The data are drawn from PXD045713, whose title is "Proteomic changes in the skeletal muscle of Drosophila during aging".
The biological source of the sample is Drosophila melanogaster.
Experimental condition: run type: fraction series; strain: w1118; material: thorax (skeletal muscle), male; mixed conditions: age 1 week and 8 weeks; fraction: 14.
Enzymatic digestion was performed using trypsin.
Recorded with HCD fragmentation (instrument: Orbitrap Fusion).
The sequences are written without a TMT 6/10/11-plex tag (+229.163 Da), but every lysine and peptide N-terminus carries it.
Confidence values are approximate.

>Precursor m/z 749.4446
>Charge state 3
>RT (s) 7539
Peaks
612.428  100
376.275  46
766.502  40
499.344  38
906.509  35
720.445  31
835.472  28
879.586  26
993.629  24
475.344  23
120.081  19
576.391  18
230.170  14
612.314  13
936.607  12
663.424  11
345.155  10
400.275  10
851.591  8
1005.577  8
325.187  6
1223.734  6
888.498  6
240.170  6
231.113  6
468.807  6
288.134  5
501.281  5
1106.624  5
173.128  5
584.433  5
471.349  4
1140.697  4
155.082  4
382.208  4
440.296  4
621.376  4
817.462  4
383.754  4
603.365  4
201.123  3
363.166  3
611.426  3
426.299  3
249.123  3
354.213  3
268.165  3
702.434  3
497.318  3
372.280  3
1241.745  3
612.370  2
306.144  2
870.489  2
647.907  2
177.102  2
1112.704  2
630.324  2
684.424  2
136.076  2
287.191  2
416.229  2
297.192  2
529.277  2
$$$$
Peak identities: [(120.081, "imm(F)"), (155.082, "int. PG"), (173.128, "int. TV-CO"), (201.123, "int. TV"), (230.170, "tag ion"), (231.113, "int. FT-H2O"), (249.123, "int. FT"), (268.165, "int. LPG"), (287.191, "b1"), (288.134, "int. GFT-H2O"), (306.144, "int. GFT"), (325.187, "int. PGIG"), (363.166, "int. GGFT"), (372.280, "a2"), (376.275, "y1"), (382.208, "int. PGIGG"), (400.275, "b2"), (471.349, "a3"), (475.344, "y2"), (499.344, "b3"), (529.277, "int. PGIGGF"), (576.391, "y3"), (584.433, "a4"), (612.428, "b4"), (663.424, "y4"), (702.434, "y5-H2O"), (720.445, "y5"), (766.502, "b6"), (817.462, "y6-H2O"), (835.472, "y6"), (851.591, "a7"), (879.586, "b7"), (888.498, "y7-H2O"), (906.509, "y7"), (936.607, "b8"), (993.629, "b9"), (1005.577, "y8"), (1106.624, "y9"), (1112.704, "a10"), (1140.697, "b10"), (1223.734, "b11-H2O"), (1241.745, "b11")]
Proposed sequence: GLVLPGIGGFTVADGSTVK, confident, 99%
Modifications: only the fixed ones | Elemental formula: C97[13C]8H174N22[15N]2O29 | Explained intensity: 87% | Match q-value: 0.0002 | Source protein: Nedd8-activating enzyme E1 regulatory subunit (APP-BP1, Q9VTE9) | Location: 53-71 | Measured neutral mass: 2245.312 Da